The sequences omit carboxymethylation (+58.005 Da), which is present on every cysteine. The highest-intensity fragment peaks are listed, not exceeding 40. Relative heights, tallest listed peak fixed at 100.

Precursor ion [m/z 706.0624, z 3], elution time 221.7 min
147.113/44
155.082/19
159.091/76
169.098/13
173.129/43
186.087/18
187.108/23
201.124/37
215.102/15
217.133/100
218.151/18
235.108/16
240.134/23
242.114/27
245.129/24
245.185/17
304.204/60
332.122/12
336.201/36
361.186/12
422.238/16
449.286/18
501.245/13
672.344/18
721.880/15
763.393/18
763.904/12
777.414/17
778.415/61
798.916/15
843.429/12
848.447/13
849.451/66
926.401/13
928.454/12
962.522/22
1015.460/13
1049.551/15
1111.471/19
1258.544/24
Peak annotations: b3+ = 336.201, b14-H2O++ = 763.393, b12++ = 672.344, b4+ = 449.286, y2+ = 245.185, b15-H2O++ = 798.916, b13++ = 721.880
Best candidate: VVHLLNDQHMGVVTAAVSLI [90%]
Formula: C94H158N26O27S; Monoisotopic mass: 2115.1510 Da; Error: +6.8 ppm; Share of listed intensity explained: 13%; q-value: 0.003

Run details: Species in the dataset: Callithrix jacchus and Mus musculus. Sample conditions: health: normal; time: adult; extract: postsynaptic density fraction. The protease used was trypsin. Fragmentation: HCD; instrument: Q Exactive HF-X.